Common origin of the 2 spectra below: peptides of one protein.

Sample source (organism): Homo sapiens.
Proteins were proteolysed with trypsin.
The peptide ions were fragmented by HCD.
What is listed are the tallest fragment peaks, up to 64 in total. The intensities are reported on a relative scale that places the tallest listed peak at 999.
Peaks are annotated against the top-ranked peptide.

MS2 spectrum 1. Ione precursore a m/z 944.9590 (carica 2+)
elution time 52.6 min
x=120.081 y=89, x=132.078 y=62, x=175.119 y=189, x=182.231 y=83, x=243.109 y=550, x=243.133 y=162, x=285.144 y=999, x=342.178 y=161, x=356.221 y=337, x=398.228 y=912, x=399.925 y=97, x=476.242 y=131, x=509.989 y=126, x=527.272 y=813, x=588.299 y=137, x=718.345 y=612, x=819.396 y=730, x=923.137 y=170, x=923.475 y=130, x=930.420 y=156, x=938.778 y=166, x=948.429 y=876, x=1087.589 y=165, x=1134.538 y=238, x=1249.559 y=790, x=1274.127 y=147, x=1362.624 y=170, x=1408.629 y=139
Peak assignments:
175.119  y1
243.109  internal-GGQ
243.133  internal-LE
285.144  b2
398.228  b3
476.242  y4
527.272  b4
718.345  y7
819.396  y8
923.475  b8-H2O
930.420  y9-H2O
948.429  y9
1134.538  y11
1249.559  y12
Potential peptides: {"(ac)-ELLELDSVETGGQDSVR": "99%"}

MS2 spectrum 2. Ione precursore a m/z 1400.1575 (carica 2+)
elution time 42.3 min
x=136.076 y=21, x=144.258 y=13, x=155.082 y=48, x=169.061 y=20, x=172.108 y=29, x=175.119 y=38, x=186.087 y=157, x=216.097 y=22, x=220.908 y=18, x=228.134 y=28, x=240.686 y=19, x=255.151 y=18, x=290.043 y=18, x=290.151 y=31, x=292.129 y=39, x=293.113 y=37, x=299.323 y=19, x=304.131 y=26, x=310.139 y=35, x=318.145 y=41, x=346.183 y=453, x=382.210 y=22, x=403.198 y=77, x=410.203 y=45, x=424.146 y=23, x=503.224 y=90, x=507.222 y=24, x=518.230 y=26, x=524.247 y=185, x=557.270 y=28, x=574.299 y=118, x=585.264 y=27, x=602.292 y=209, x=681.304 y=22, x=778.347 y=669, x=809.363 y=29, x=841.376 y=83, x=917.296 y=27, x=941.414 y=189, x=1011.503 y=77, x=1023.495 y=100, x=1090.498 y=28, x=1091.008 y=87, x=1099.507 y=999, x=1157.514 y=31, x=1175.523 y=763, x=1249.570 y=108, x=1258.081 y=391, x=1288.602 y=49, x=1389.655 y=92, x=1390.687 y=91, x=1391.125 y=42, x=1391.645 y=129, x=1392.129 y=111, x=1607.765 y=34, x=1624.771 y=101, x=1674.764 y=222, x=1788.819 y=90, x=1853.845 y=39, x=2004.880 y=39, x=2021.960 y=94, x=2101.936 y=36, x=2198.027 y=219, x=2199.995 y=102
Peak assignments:
136.076  Y immonium
155.082  internal-PG
169.061  b2-NH3
175.119  y1
186.087  b2
216.097  internal-SQ
228.134  internal-QV
318.145  internal-PGY
346.183  y3
382.210  b4
410.203  internal-PPSQ
518.230  y5
524.247  internal-PPSQN
574.299  a6
585.264  b6-NH3
602.292  b6
681.304  y6
778.347  y7
941.414  y8
1011.503  b10
1090.498  y20-H2O++
1091.008  y20-NH3++
1099.507  y20++
1157.514  y10-H2O
1175.523  y10
1249.570  y23-NH3++
1258.081  y23++
1288.602  y11
1389.655  y12
1391.125  parent-H2O++
1391.645  parent-NH3++
1607.765  b16-NH3
1624.771  b16
1674.764  y15
1788.819  y16
2021.960  b19
2198.027  y20
Potential peptides: {"GQVPGYPPSQNPGMTLPHYPYGDGNR": "99%"}

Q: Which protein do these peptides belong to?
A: BAG family molecular chaperone regulator 4 (BAG4, O95429).

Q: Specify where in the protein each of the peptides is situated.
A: GQVPGYPPSQNPGMTLPHYPYGDGNR (202-227), ELLELDSVETGGQDSVR (419-435).

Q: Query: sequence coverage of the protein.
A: 9% of the protein: 43 of 457 residues.